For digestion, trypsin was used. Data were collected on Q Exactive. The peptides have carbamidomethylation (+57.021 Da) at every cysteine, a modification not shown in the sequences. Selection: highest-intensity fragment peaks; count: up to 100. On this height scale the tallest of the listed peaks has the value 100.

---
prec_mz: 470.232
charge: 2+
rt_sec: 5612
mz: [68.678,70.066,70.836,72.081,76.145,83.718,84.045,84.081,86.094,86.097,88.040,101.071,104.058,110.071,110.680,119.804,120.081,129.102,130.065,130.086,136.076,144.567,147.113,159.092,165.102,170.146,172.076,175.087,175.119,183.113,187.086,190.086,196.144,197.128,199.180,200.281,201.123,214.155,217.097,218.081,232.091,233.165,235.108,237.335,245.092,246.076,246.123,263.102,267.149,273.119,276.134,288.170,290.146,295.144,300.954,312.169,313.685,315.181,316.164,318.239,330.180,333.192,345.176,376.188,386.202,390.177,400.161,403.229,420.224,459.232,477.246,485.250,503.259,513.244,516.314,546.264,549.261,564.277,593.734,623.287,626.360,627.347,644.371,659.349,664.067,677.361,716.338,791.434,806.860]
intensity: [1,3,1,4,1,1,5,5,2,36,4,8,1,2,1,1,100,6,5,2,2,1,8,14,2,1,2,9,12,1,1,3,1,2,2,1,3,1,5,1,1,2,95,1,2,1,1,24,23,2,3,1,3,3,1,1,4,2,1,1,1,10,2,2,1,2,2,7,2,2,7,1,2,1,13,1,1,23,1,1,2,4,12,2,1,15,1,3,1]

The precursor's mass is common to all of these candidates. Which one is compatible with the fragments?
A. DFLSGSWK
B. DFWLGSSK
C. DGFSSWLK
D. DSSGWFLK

Candidate A.

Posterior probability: 0.99
Annotated peaks:
84.081  imm(K-NH3)
86.097  imm(L/I)
88.040  a1
120.081  imm(F)
129.102  y1-H2O
130.086  y1-NH3
147.113  y1
159.092  imm(W)
183.113  LS-H2O internal
201.123  LS internal
232.091  SGS internal
235.108  a2
245.092  b2-H2O
263.102  b2
315.181  y2-H2O
316.164  y2-NH3
330.180  y6-H2O++
333.192  y2
345.176  LSGS internal
376.188  b3
420.224  y3
459.232  y4-H2O
477.246  y4
546.264  y5-H2O
564.277  y5
659.349  y6-H2O
677.361  y6